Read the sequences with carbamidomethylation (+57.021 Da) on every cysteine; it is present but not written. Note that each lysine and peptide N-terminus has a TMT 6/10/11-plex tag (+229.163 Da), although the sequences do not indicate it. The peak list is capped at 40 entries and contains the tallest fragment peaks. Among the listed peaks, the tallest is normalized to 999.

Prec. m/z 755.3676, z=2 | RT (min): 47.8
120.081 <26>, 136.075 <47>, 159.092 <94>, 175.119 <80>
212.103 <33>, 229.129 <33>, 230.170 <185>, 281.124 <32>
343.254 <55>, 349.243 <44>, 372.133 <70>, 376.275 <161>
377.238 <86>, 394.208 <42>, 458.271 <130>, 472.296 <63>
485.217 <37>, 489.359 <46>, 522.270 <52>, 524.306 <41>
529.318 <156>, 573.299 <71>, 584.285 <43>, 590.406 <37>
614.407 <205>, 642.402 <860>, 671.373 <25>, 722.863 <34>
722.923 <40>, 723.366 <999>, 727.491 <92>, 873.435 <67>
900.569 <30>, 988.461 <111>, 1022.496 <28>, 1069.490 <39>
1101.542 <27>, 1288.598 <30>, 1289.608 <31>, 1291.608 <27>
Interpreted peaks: y1 175.119; y4 522.270; b1 377.238; b2 524.306; b3 671.373; b5 873.435; b6 988.461; b7 1101.542; y4-CH4SO 458.271; y5-CH4SO 573.299; y9-CH4SO 1069.490; a1 349.243; prec-CH4SO^2 723.366; F immonium 120.081; cleaved tag 230.170
Candidates:
  FFFSDDLSM(ox)R, probability 0.90
Theoretical neutral mass: 1508.7173 Da
Mass error: +2.2 ppm
Intensity explained: 46%
Protein: TetR/AcrR family transcriptional regulator (DQK91_08460, A0A6P1ZHU3)
Residues: 120-129
Precursor neutral mass: 1508.721 Da

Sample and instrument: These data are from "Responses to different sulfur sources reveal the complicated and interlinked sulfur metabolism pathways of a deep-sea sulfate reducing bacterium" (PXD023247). Origin (species): Oceanidesulfovibrio marinus. Conditions of this sample: run type: fraction series; strain: CS1; material: cells. Proteolysis: trypsin. These are HCD spectra acquired on Q Exactive Plus.